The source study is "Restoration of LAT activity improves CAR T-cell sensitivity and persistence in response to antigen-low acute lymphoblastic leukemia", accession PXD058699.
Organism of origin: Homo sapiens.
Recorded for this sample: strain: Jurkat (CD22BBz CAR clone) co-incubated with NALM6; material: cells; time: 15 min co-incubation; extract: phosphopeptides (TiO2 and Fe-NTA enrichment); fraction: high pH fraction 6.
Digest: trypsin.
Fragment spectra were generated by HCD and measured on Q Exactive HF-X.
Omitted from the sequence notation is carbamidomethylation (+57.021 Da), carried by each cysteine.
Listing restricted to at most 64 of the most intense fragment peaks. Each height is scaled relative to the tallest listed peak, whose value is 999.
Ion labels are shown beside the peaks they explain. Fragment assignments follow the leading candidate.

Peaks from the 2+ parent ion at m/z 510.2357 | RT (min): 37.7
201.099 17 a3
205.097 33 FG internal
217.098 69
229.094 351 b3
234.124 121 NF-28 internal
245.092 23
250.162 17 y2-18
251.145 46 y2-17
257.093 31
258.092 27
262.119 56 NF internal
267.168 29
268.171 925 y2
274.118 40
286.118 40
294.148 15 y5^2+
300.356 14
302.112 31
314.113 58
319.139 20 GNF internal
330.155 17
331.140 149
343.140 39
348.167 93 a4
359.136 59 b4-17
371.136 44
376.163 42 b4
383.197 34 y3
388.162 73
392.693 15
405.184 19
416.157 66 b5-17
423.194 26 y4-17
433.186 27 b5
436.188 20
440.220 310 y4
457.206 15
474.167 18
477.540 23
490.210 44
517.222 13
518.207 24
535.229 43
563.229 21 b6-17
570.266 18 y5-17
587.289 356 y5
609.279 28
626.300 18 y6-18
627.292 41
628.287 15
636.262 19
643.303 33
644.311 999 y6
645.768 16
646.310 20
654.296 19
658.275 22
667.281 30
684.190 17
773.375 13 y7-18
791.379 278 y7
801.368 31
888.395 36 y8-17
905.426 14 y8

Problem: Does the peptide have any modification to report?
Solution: Yes, this peptide carries a heavy SILAC label on R10.

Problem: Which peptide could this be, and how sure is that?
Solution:
- GGNFGFGDSR[+6.0201], firm, 99%

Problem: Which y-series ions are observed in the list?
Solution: y2, y3, y4, y5, y6, y7 and y8.

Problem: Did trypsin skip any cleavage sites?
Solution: None were missed.

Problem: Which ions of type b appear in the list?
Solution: b3, b4 and b5.

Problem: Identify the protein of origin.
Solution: Heterogeneous nuclear ribonucleoproteins A2/B1 (HNRNPA2B1, P22626), residues 204 to 213.